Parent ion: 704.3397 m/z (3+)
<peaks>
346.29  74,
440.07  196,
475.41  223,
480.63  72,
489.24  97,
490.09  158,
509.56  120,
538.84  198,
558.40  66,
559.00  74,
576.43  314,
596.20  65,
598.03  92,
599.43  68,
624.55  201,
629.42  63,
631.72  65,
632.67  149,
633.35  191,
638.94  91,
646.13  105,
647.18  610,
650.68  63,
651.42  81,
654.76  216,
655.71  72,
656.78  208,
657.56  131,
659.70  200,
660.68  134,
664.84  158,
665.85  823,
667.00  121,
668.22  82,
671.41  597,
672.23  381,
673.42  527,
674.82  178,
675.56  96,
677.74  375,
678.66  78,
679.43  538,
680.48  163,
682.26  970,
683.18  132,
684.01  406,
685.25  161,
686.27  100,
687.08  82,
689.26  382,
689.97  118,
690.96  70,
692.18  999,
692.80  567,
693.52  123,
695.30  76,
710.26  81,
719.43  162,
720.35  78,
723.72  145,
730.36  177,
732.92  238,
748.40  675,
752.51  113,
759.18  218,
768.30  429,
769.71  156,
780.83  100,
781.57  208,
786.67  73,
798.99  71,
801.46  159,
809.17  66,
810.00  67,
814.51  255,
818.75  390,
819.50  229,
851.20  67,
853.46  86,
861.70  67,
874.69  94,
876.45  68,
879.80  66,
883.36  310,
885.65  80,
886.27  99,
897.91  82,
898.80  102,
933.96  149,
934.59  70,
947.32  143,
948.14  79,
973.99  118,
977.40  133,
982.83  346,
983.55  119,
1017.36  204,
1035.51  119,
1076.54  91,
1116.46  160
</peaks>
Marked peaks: 346.29 y3 | 475.41 y4 | 490.09 b9-H3PO4²⁺ | 538.84 b9²⁺ | 558.40 y5-H2O | 576.43 y5 | 598.03 b11-H3PO4²⁺ | 629.42 y6-H2O | 647.18 b11²⁺ or y6 | 665.85 y13²⁺ | 682.26 b12²⁺ | 684.01 b13-H3PO4²⁺ | 719.43 b14-H3PO4²⁺ | 732.92 b13²⁺ | 748.40 y7 | 768.30 b14²⁺ | 801.46 y8-H2O | 810.00 b15-H2O²⁺ | 818.75 b15²⁺ | 819.50 y8 | 883.36 b16²⁺ | 885.65 y17-H3PO4²⁺ | 898.80 b17-H3PO4²⁺ | 977.40 b8 | 982.83 b18²⁺ | 1035.51 y10 | 1076.54 b9
Rank 1: RSLS[+79.9663]EQPVVDTATATEQAK (low); else RS[+79.9663]LSEQPVVDTATATEQAK (low)
Taxon: Mus musculus | Precursor neutral mass: 2109.997 Da

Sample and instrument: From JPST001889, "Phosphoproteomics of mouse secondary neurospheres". The sample is from Mus musculus. Experimental condition: material: secondary neurospheres (neural stem cells). Protease: trypsin. Acquired on LTQ Orbitrap. Fragment tolerance: 0.5 m/z.